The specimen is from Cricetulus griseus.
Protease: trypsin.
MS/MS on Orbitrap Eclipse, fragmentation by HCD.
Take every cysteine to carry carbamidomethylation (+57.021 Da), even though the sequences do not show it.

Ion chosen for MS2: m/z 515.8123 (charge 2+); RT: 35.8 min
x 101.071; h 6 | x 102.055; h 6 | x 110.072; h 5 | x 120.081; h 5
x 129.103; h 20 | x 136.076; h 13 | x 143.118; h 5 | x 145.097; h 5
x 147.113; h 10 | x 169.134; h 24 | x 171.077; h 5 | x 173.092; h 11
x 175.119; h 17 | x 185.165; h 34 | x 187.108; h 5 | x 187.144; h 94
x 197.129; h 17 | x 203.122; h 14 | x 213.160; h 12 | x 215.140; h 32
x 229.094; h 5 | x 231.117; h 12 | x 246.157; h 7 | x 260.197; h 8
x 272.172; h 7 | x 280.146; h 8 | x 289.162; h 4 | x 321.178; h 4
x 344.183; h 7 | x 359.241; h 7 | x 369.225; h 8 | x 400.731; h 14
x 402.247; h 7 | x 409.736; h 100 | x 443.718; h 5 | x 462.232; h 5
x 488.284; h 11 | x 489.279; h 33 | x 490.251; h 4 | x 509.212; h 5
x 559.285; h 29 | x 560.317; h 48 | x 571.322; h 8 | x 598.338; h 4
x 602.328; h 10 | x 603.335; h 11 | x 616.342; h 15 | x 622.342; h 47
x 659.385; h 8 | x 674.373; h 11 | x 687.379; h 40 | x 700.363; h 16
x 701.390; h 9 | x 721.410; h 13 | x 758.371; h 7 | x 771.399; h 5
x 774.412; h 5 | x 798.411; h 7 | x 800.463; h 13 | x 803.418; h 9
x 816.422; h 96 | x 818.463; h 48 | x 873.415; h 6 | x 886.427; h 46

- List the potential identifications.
  1. LVPVTTVSSK	very high

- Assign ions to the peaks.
  y1 147.113
y3 321.178
y6 622.342
y7 721.410
y8 818.463
y8^2 409.736
b2 213.160
y1-H2O 129.103
y8-H2O^2 400.731
a2 185.165
Probably mixed in: LRETAEADVASLNR (3+, m/z 515.61): y1 175.119, y2 289.162, y3 402.247, y4 489.279, y5 560.317, b5 571.322, y6 659.385, b6 700.363, b7 771.399, y7 774.412, b8 886.427